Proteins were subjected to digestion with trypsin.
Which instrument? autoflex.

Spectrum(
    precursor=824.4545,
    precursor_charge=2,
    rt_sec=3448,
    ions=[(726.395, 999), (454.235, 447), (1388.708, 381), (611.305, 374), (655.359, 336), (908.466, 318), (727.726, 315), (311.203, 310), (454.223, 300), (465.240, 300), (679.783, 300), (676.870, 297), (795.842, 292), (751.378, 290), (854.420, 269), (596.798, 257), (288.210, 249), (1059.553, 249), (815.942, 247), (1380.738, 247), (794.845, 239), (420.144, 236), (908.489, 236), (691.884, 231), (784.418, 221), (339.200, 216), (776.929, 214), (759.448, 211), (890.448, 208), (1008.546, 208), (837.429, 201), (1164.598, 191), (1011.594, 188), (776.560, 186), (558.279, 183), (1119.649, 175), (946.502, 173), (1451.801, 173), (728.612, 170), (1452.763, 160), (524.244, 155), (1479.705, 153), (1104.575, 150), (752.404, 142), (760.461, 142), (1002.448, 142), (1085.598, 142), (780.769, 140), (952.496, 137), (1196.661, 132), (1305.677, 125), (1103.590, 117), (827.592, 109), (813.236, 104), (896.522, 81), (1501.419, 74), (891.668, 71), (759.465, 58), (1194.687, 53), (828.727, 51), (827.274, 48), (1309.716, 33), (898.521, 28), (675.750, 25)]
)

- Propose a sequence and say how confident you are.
  PVAADGQLHTLGDLLK (secure)

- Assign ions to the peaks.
  b4+ at 339.200 | b5+ at 454.235 | y12++ at 655.359 | y14++ at 726.395 | b8+ at 752.404 | y7+ at 759.465 | precursor-NH3++ at 815.942 | y8+ at 896.522 | b11+ at 1103.590 | y10-H2O+ at 1119.649 | y11+ at 1194.687 | y12+ at 1309.716 | y13+ at 1380.738 | b14+ at 1388.708 | y14+ at 1451.801